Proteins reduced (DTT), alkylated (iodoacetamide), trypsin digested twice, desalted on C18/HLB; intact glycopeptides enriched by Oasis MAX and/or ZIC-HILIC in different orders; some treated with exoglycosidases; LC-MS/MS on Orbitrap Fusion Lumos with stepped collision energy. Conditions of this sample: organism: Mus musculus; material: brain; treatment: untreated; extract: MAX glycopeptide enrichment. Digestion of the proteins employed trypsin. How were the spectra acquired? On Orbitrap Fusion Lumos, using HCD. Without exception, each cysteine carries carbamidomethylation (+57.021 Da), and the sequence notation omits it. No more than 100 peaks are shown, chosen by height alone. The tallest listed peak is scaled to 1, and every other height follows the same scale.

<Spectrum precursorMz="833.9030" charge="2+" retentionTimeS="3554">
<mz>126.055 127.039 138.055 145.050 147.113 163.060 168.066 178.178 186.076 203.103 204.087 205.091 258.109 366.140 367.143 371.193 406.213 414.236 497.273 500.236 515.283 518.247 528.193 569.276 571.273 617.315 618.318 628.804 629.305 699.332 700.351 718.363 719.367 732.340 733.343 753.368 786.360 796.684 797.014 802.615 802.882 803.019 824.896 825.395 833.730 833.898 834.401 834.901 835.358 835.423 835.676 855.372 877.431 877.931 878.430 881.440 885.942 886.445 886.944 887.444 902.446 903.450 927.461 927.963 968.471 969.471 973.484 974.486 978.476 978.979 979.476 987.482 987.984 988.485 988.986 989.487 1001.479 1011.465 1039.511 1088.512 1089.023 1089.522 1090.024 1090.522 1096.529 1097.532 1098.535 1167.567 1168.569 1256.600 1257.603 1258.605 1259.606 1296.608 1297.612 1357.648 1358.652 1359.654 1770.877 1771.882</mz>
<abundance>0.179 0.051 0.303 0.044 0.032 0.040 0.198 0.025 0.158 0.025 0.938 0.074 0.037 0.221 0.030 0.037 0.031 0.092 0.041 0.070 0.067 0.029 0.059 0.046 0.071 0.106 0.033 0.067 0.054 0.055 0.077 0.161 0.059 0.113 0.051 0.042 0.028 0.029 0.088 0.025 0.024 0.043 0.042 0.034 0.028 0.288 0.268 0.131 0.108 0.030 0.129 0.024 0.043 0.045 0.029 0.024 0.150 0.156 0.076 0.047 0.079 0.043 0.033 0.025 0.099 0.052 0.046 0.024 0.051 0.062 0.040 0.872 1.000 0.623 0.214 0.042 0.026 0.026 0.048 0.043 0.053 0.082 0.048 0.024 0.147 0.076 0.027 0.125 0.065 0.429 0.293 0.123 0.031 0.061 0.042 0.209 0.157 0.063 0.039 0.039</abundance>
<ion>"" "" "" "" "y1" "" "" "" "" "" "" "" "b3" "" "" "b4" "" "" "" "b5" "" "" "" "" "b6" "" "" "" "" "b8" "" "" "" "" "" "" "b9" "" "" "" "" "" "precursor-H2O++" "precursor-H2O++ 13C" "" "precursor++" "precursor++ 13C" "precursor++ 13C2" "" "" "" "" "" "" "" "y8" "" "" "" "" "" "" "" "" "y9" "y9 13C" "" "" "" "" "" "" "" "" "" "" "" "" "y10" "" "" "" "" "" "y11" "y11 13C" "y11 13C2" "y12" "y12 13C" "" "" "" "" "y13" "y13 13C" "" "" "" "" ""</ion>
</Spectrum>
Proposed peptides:
- ADALQ[Deamidated]AGASQFETSAAK [99%]
PTMs: deamidation on Q5
Error: +4.1 ppm
Share of listed intensity explained: 17%
Bonds covered: 8 of 16
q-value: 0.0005
Residues whose order the peaks leave open: A1-A3, Q10-A16